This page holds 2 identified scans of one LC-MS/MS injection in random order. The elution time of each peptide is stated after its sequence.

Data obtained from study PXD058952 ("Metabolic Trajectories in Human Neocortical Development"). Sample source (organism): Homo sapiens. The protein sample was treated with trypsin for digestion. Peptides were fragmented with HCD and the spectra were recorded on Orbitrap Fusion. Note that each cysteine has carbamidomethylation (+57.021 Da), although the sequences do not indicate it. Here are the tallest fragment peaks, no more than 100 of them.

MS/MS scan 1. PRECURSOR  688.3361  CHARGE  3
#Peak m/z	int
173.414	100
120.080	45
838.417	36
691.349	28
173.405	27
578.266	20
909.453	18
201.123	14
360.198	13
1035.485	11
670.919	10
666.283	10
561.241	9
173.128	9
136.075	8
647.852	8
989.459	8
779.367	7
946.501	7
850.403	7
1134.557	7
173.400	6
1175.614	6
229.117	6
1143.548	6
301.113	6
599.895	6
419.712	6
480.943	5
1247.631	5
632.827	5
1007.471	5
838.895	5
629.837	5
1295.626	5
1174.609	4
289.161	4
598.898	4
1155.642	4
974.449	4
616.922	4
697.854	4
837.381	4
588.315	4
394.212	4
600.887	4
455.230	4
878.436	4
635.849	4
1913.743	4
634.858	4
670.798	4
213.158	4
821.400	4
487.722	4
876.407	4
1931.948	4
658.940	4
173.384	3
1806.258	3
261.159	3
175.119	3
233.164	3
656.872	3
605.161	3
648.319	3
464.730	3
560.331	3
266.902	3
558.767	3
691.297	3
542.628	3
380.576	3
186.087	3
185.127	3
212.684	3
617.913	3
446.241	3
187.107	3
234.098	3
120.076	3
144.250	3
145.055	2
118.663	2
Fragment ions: y1 (175.12), y3 (289.16), y4 (360.20), y5 (578.27), y6 (691.35), y7 (838.42), y7++ (419.71), y8 (909.45), y8++ (455.23), y10 (1143.55), b2 (201.12), b10 (1007.47), y5-NH3 (561.24), b10-H2O (989.46), a2 (173.13), int(AGG) (186.09), Imm-F (120.08)
Sequence: LSASSLTMESFAFLW(diox)AGGR
Assignment confidence: 0.90
Other candidates: -
RT: 127.8 min

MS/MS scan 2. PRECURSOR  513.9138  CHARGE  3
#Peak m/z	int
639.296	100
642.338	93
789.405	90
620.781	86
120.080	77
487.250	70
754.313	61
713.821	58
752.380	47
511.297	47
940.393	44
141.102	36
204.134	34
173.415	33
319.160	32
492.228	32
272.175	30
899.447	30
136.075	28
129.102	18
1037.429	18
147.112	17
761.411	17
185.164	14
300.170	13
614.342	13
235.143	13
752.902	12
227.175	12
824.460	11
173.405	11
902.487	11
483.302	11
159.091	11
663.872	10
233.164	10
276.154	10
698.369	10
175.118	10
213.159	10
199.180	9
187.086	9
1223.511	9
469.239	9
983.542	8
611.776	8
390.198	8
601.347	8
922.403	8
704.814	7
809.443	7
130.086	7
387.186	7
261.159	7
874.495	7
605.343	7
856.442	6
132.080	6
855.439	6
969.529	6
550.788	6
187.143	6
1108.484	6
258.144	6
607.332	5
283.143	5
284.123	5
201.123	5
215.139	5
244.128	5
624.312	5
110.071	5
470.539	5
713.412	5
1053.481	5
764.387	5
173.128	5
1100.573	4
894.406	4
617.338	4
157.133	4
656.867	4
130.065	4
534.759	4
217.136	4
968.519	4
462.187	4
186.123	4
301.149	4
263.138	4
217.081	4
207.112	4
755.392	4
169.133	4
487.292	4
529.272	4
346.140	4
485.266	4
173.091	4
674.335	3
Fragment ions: y1 (147.11), y2 (204.13), y3 (319.16), y4 (390.20), y5 (487.25), y5++ (244.13), y9++ (534.76), y11++ (620.78), y12++ (713.82), b2 (300.17), b8 (1053.48), y1-H2O (129.10), y1-NH3 (130.09), y2-H2O (186.12), y3-H2O (301.15), y11-H2O++ (611.78), y12-H2O++ (704.81), b6-H2O++ (387.19), a2 (272.18), int(DPA) (284.12), Imm-F (120.08), Imm-Y (136.08), Imm-W (159.09)
Sequence: LWGDRYFDPAN(deam)GK
Assignment confidence: 0.99
Other candidates: -
RT: 92.1 min